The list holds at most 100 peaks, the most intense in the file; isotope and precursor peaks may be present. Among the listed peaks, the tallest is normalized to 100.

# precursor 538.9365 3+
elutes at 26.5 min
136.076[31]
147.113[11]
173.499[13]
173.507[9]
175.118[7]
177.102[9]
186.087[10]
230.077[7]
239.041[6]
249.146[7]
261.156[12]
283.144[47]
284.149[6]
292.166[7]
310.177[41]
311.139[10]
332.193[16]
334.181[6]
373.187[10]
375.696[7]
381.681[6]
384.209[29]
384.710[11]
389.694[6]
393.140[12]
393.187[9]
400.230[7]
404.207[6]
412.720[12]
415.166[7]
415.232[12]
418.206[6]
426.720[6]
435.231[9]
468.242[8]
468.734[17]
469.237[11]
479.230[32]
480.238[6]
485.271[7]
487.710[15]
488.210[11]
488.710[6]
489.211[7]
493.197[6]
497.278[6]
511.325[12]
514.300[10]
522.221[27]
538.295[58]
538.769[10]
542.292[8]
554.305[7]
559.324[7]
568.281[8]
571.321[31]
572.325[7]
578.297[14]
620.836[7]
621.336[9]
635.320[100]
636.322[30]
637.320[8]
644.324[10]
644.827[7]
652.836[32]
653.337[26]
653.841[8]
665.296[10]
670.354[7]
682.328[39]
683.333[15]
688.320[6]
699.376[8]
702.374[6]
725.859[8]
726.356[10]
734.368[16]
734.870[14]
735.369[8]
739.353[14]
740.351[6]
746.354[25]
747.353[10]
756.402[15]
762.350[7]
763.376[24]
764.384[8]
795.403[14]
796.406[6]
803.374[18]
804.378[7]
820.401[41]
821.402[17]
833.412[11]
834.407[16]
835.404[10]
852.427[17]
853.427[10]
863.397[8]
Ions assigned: 136.076 (immonium Y), 147.113 (y1), 186.087 (internal-GQ), 261.156 (y2), 283.144 (a2), 284.149 (a2 M+1), 292.166 (internal-YK), 311.139 (b2), 332.193 (y3), 389.694 (b6-NH3++), 415.232 (y4-CH4SO), 418.206 (b7-NH3++), 426.720 (b7++), 479.230 (y4), 480.238 (y4 M+1), 485.271 (internal-KENL), 514.300 (y5-CH4SO), 568.281 (b4), 571.321 (y6-CH4SO), 572.325 (y6-CH4SO M+1), 578.297 (y5), 620.836 (y12-CH4SO++), 621.336 (y12-CH4SO++ M+1), 635.320 (y6), 636.322 (y6 M+1), 637.320 (y6 M+2), 644.324 (y12-NH3++), 644.827 (y12-NH3++ M+1), 652.836 (y12++), 653.337 (y12++ M+1), 653.841 (y12++ M+2), 665.296 (b5-NH3), 682.328 (b5), 683.333 (b5 M+1), 699.376 (y7-CH4SO), 725.859 (y13-NH3++), 726.356 (y13-NH3++ M+1), 734.368 (y13++), 734.870 (y13++ M+1), 735.369 (y13++ M+2), 746.354 (y7-NH3), 747.353 (y7-NH3 M+1), 756.402 (y8-CH4SO), 763.376 (y7), 764.384 (y7 M+1), 795.403 (b6), 796.406 (b6 M+1), 803.374 (y8-NH3), 804.378 (y8-NH3 M+1), 820.401 (y8), 821.402 (y8 M+1), 834.407 (b7-H2O), 835.404 (b7-H2O M+1), 852.427 (b7), 853.427 (b7 M+1)
Best candidate: FYKENLGQGVM[+15.9949]ANK
Certainty: very strong, 99%
Elemental formula: C71H111N19O22S
Theoretical neutral mass: 1613.7872 Da
Precursor error: +0.3 ppm
Explained intensity: 64%
Backbone bonds with an ion: 12 of 13
Observed mass: 1613.788 Da

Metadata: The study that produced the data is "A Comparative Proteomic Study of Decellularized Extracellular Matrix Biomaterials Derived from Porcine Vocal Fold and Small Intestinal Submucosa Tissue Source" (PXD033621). The sample analysed here came from Sus scrofa. Recorded for this sample: material: vocal fold; treatment: decellularized. The protein sample was treated with trypsin for digestion. Instrument = Orbitrap Fusion.